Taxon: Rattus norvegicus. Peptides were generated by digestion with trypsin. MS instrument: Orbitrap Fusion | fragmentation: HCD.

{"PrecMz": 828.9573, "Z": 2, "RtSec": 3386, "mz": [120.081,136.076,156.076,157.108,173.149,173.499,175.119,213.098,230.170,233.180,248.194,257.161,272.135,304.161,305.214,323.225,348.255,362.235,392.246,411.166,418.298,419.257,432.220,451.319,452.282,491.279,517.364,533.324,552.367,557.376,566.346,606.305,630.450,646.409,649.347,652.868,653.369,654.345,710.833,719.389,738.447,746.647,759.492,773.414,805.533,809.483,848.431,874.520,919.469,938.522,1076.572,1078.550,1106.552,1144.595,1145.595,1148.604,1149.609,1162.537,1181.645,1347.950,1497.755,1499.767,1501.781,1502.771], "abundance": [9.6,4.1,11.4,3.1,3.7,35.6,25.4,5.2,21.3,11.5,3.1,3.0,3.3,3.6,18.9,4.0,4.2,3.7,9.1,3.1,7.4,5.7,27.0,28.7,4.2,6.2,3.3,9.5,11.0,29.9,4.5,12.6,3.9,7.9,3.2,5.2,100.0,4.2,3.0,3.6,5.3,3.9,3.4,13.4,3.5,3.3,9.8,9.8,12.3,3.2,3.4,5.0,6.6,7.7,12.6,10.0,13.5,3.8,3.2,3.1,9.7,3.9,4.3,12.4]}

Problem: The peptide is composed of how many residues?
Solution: 9 amino acid residues.

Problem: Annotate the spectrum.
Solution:
| m/z | ion |
|---|---|
| 305.214 | tag ion |
| 362.235 | b1 |
| 451.319 | y1 |
| 491.279 | b2 |
| 552.367 | y2 |
| 606.305 | b3 |
| 719.389 | b4 |
| 738.447 | y3 |
| 809.483 | y4 |
| 848.431 | b5 |
| 919.469 | b6 |
| 938.522 | y5 |
| 1149.609 | y7-NH3 |

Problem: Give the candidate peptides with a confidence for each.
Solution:
1) (+304.21)-GEDLEAWTK(+304.21) (prob. 99%)